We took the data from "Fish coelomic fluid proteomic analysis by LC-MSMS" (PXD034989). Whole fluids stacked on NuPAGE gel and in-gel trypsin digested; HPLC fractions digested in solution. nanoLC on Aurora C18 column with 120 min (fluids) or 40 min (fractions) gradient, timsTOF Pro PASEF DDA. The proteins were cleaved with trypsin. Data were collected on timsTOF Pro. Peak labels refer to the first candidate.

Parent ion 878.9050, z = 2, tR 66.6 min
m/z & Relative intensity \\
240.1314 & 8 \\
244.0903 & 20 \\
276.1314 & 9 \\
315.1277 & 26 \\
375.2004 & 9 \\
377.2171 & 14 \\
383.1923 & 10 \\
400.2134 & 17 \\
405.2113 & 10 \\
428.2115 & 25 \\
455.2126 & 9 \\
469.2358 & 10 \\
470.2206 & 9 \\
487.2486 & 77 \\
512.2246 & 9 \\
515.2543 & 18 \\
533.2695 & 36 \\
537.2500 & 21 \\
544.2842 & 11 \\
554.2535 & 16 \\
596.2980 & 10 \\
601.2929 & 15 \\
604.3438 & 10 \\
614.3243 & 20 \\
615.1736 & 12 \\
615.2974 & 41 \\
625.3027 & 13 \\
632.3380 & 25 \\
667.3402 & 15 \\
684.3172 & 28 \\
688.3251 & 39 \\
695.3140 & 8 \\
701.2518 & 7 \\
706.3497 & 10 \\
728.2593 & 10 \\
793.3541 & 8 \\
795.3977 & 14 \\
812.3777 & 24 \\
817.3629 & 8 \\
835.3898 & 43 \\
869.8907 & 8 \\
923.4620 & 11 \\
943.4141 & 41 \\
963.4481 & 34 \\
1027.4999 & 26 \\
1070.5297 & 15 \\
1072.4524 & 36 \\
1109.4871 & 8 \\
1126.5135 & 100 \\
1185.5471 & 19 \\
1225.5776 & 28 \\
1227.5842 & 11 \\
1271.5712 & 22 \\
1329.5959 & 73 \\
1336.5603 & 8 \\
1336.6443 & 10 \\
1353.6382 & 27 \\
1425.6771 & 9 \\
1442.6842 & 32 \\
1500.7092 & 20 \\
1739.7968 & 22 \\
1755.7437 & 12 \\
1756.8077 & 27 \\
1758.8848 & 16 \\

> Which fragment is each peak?
537.2500 → y5
684.3172 → y6 +F
812.3777 → y7 +Q
943.4141 → y8 +M
1072.4524 → y9 +E
1185.5471 → y10 +L
1329.5959 → y12 +GS
1442.6842 → y13 +I
244.0903 → b3 +GDA
315.1277 → b4 +A
428.2115 → b5 +I
1425.6771 → y13-NH3
554.2535 → b7-H2O
667.3402 → b8-H2O
869.8907 → precursor-H2O(2+)
1756.8077 → precursor

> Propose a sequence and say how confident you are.
1) GDAAIGSLEMQFSDSTK, 99%
Probable co-eluting peptide: ASVFQVYQFSNPENK (2+, m/z 879.42): b4 405.2113, y4 487.2486, b5 533.2695, y5 601.2929, b6 632.3380, y6 688.3251, b7 795.3977, y7 835.3898, b8 923.4620, y8 963.4481, b9 1070.5297, y9 1126.5135, y10 1225.5776, y11 1353.6382, y12 1500.7092